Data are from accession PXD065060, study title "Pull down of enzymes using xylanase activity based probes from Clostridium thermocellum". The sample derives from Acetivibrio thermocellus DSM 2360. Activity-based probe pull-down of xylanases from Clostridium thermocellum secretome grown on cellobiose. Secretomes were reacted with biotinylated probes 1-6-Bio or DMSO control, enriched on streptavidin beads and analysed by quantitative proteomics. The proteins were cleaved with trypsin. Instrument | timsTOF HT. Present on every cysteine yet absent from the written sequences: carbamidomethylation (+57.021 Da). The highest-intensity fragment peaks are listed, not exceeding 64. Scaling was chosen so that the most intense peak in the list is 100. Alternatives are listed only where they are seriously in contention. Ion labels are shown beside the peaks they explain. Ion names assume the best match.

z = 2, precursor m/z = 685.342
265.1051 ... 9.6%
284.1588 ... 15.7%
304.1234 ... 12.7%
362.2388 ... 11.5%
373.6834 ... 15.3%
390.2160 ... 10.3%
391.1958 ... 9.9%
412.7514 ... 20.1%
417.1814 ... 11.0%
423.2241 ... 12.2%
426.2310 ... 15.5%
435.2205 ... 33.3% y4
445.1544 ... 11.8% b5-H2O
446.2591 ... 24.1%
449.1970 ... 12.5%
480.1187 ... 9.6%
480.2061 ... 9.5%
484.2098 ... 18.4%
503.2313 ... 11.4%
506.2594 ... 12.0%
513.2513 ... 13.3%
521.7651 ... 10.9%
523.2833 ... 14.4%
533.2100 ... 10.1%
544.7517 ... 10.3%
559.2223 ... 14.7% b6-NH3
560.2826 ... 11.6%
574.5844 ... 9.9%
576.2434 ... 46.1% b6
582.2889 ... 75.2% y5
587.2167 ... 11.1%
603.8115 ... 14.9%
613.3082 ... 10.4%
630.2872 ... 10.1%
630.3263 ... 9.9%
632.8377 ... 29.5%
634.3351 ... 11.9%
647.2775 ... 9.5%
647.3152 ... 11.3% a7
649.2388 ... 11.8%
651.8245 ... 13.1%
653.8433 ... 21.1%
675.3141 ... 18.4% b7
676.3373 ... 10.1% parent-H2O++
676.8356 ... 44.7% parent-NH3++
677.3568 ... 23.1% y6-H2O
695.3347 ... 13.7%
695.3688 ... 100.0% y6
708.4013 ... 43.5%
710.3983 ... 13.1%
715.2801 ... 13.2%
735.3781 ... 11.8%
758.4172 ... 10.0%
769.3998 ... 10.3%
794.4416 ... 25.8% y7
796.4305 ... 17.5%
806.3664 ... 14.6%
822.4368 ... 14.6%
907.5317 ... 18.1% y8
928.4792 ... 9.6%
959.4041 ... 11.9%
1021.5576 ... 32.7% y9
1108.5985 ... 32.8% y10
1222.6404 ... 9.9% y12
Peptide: M[Oxidation]GGSNLVIFNSSK (0.99)
Intensity explained: 44%
Backbone bonds with an ion: 8 of 12
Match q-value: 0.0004
Protein match: Extracellular solute-binding protein family 1 (Cthe_1020, A3DE73)
Location: 332-344
Observed mass: 1368.669 Da
Specificity: one end was not made by the enzyme